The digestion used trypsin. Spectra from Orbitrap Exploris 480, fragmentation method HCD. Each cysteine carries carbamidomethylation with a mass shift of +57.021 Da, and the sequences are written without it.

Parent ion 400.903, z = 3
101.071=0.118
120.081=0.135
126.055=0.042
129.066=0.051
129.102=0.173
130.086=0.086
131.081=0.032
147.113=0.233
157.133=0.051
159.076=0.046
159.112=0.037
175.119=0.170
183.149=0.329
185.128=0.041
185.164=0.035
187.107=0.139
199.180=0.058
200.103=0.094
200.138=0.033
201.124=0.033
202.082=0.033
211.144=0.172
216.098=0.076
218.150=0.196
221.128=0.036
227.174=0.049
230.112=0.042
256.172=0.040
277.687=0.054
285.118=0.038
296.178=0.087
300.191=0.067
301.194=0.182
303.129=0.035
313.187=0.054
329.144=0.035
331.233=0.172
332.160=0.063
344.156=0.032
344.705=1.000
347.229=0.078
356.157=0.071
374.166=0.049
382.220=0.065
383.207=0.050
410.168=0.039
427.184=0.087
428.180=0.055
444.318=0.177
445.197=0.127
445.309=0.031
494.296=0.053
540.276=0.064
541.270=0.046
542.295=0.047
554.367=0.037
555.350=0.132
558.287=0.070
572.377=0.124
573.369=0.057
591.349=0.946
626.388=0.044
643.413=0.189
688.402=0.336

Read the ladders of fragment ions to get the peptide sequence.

Neutral precursor mass: 1199.687 Da, from m/z 400.903 at charge 3+.

y ladder, starting at 19.018 for water plus a proton, read from the C-terminus:
y1 147.113: +128.095 = K
y2 218.150: +71.037 = A
y3 331.233: +113.083 = L/I
y4 444.318: +113.085 = L/I
y5 572.377: +128.059 = Q
y6 643.413: +71.036 = A
Last y -> MH+ (whole peptide): 557.28 = a gap that this step does not resolve

With a proton (1.007) as the starting point, the b ladder from the N-terminus reads:
b2 216.098: +215.091 = a gap, perhaps N + T, or Q + S
b3 303.129: +87.031 = S
b4 374.166: +71.037 = A
b6 558.287: +184.121 = a gap, perhaps A + L/I

Combined: <gap 215.091>SA<gap 184.121>AQLLAK. These steps give only the mass of each gap. Any L could be I.

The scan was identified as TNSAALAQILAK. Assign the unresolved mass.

Gap 215.091 -> TN (215.091)
Gap 184.121 -> AL (184.121)
Its calculated mass is 1199.687 Da, and the precursor gives 1199.687.

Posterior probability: 0.99
Fragment ions: 147.113 [y(1)], 218.150 [y(2)], 643.413 [y(6)], 444.318 [y(4)], 129.102 [y(1)-H2O], 331.233 [y(3)], 555.350 [y(5)-NH3], 572.377 [y(5)], 101.071 [immonium Q], 130.086 [y(1)-NH3], 216.098 [b(2)], 356.157 [b(4)-H2O], 558.287 [b(6)], 540.276 [b(6)-H2O], 428.180 [b(5)-NH3], 313.187 [LAQ internal], 374.166 [b(4)], 626.388 [y(6)-NH3], 230.112 [SAA internal], 285.118 [b(3)-H2O], 303.129 [b(3)], 201.124 [y(2)-NH3], 200.138 [y(2)-H2O], 344.156 [NSAA internal]
Probably mixed in: LPPFSLK, 2+, precursor 401.25. Ions: 211.144 [b(2)], 347.229 [y(3)], 494.296 [y(4)], 542.295 [b(5)], 591.349 [y(5)], 688.402 [y(6)]